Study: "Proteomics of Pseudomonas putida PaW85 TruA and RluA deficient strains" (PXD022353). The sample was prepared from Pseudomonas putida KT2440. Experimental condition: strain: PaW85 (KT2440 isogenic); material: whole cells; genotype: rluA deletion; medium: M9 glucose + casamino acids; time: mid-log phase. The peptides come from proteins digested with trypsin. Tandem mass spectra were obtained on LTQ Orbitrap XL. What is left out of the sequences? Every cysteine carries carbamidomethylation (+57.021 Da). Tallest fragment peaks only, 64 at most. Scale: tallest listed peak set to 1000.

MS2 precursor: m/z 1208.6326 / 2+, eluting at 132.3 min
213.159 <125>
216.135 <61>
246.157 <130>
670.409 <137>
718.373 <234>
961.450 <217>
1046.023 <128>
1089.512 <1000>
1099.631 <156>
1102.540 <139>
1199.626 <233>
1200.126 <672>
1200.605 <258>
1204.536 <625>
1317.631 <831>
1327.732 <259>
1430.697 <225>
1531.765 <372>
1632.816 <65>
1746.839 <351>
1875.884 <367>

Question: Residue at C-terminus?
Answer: R, arginine.

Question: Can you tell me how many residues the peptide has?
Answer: 23 amino acid residues.

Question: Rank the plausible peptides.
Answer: VILSKENTTIIDGAGADTEIEAR, probability 0.99

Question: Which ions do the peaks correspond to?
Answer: y2 246.157, y6 718.373, y9 961.450, y11 1089.512, y12 1204.536, y13 1317.631, y14 1430.697, y15 1531.765, y16 1632.816, y17 1746.839, y18 1875.884, y20^2 1046.023, y21^2 1102.540, b2 213.159, b6 670.409, b10 1099.631, b12 1327.732, precursor-H2O^2 1199.626, precursor-NH3^2 1200.126, int(SK) 216.135

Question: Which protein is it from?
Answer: Chaperonin GroEL (groEL, Q88N55), residues 323 to 345.

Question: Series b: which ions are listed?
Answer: b2, b6, b10 and b12.

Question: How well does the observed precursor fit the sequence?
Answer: +0.6 ppm, based on a calculated m/z of 1208.6319.

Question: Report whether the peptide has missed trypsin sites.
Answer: 1: after K5.